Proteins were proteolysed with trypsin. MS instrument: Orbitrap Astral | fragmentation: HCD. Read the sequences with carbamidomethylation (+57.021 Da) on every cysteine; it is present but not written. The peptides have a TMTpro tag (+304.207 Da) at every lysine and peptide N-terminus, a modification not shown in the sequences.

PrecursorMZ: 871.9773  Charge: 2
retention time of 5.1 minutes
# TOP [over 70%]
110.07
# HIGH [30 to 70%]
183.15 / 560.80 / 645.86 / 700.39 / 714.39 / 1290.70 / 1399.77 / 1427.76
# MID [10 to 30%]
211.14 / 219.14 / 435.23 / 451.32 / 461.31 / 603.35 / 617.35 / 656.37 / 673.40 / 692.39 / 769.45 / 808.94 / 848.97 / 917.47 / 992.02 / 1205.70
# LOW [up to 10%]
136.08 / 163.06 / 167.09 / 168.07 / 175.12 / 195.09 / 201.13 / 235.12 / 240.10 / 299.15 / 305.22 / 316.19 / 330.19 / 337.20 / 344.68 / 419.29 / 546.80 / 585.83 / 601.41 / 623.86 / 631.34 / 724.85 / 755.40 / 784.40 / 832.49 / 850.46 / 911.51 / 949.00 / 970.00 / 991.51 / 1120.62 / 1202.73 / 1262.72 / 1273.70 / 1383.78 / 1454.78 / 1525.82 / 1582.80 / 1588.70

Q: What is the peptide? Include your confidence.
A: RPDLYGNLGHPLS - 0.99

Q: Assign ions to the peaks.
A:
y2	219.14
y3	316.19
b1	461.31
b3	673.40
b7	1120.62
b7^2+	560.80
b8^2+	617.35
b9	1290.70
b9^2+	645.86
b10	1427.76
b10^2+	714.39
y2-H2O	201.13
y4-H2O	435.23
b3-NH3	656.37
b4-NH3	769.45
b9-NH3	1273.70
a9	1262.72
a10	1399.77
GH-CO internal	167.09
PL-CO internal	183.15
GH internal	195.09
PL internal	211.14
HP internal	235.12
Imm-H	110.07
Imm-Y	136.08
whole tag	305.22

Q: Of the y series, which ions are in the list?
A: y2 and y3.

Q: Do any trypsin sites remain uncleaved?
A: Missed sites: 0.

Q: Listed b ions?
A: b1, b3, b7, b8, b9 and b10.

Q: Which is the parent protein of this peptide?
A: Deaminated glutathione amidase (NIT1, Q86X76), residues 315 to 327.